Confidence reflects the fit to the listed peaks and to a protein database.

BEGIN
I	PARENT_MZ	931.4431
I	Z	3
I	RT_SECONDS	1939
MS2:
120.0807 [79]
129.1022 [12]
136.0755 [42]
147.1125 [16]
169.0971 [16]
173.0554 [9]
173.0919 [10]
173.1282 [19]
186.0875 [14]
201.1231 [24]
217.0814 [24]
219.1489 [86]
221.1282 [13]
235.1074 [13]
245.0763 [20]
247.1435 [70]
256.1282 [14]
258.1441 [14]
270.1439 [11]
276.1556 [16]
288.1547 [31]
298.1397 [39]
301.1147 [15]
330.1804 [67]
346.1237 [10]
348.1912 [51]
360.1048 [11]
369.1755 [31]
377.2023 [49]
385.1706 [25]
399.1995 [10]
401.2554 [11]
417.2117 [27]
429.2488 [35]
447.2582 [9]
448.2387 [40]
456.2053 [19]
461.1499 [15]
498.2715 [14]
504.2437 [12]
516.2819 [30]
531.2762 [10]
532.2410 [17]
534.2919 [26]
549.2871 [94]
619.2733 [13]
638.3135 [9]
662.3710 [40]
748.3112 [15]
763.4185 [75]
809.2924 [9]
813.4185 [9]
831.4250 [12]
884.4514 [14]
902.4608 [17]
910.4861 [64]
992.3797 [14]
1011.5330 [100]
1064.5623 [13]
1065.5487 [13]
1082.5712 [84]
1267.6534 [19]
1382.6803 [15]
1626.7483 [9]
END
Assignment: FVTVSPAEAYTDEDGQATFTITATEK (prob. 0.99)
Formula: C123H186N28O46 | Calculated mass: 2791.3076 Da | Error: -0.0 ppm | Share of listed intensity explained: 91% | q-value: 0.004 | From protein: Big-1 domain-containing protein (BIY37_01210, A0A1V6M312) | Organism: Candidatus Brocadia | Neutral mass: 2791.307 Da | Order taken from the database: F1-V2, P6-E8, Y10-T11, D12-E13, G15-Q16
Identified fragments:
m/z 147.1125: y1
m/z 276.1556: y2
m/z 377.2023: y3
m/z 448.2387: y4
m/z 549.2871: y5
m/z 662.3710: y6
m/z 763.4185: y7
m/z 910.4861: y8
m/z 1011.5330: y9
m/z 1082.5712: y10
m/z 1267.6534: y12
m/z 1382.6803: y13
m/z 1626.7483: y15
m/z 247.1435: b2
m/z 348.1912: b3
m/z 447.2582: b4
m/z 534.2919: b5
m/z 831.4250: b8
m/z 902.4608: b9
m/z 129.1022: y1-H2O
m/z 258.1441: y2-H2O
m/z 531.2762: y5-H2O
m/z 1064.5623: y10-H2O
m/z 1065.5487: y10-NH3
m/z 330.1804: b3-H2O
m/z 429.2488: b4-H2O
m/z 516.2819: b5-H2O
m/z 813.4185: b8-H2O
m/z 884.4514: b9-H2O
m/z 219.1489: a2
m/z 169.0971: internal PA
m/z 173.0554: internal DG
m/z 173.0919: internal AT
m/z 173.1282: internal VT-CO
m/z 186.0875: internal GQ
m/z 201.1231: internal VT
m/z 217.0814: internal TD
m/z 235.1074: internal AY
m/z 245.0763: internal DE
m/z 256.1282: internal SPA
m/z 270.1439: internal TVS-H2O
m/z 288.1547: internal TVS
m/z 298.1397: internal PAE
m/z 301.1147: internal DGQ
m/z 346.1237: internal TDE
m/z 360.1048: internal DED
m/z 369.1755: internal PAEA
m/z 385.1706: internal SPAE
m/z 461.1499: internal TDED
m/z 532.2410: internal PAEAY
m/z 120.0807: immonium F
m/z 136.0755: immonium Y

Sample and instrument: Species listed for the study: Candidatus Kuenenia stuttgartensis and Candidatus Brocadia sapporoensis. The sample: material: enrichment culture biomass. Protease used: trypsin. Acquired on Q Exactive with HCD.